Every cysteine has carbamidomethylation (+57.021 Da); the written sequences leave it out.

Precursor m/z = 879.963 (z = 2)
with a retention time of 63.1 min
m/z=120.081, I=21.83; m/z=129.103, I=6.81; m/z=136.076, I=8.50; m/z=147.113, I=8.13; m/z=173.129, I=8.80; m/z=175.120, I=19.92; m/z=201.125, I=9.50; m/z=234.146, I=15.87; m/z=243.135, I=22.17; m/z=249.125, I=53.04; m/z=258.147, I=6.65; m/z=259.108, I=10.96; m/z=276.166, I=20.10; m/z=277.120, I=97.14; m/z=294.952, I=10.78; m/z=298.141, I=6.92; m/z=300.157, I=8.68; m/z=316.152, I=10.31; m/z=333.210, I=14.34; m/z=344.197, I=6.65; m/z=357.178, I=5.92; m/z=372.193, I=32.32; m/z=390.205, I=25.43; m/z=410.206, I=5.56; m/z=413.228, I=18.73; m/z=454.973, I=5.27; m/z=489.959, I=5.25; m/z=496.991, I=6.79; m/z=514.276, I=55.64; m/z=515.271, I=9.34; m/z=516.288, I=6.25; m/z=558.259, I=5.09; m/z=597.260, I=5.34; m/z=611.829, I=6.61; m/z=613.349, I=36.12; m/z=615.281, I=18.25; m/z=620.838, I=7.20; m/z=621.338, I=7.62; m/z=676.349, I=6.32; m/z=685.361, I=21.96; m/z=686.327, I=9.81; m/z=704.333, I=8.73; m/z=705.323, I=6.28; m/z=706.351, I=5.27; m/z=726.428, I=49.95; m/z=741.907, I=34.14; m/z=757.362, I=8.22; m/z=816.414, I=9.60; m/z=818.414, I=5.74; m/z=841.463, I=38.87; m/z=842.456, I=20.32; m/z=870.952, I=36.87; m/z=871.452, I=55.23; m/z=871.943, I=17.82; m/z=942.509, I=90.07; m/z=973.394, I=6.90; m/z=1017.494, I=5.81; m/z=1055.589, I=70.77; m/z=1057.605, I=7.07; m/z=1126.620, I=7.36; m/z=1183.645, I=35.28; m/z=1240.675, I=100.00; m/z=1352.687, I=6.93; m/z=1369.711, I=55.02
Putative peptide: EFLEGGALTDIVTHTR (confidence 99%)
Monoisotopic mass: 1757.8948 Da
Bond coverage: 14 of 15
Observed mass: 1757.911 Da
Stretches of unproven order: E1-F2
Matched peaks: 1240.68: y12; 277.12: b2; 942.51: y8; 1055.59: y9; 514.28: y4; 871.45: parent-NH3++; 1369.71: y13; 249.13: a2; 726.43: y6; 841.46: y7; 870.95: parent-H2O++; 613.35: y5; 1183.65: y11; 741.91: y14++; 372.19: b3-H2O; 390.21: b3; 243.14: int LE; 685.36: y13++; 120.08: immonium F; 276.17: y2; 175.12: y1; 413.23: y3; 615.28: b6-H2O; 259.11: b2-H2O; 686.33: b7-H2O; 201.13: int VT; 173.13: int VT-CO; 704.33: b7; 300.16: int LEG; 621.34: y12++ M+1; 1126.62: y10; 620.84: y12++; 1352.69: y13-NH3; 611.83: y12-H2O++; 676.35: y13-H2O++; 357.18: int LEGG; 558.26: b5-H2O

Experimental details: The sample was prepared from Homo sapiens. Fragmentation | HCD.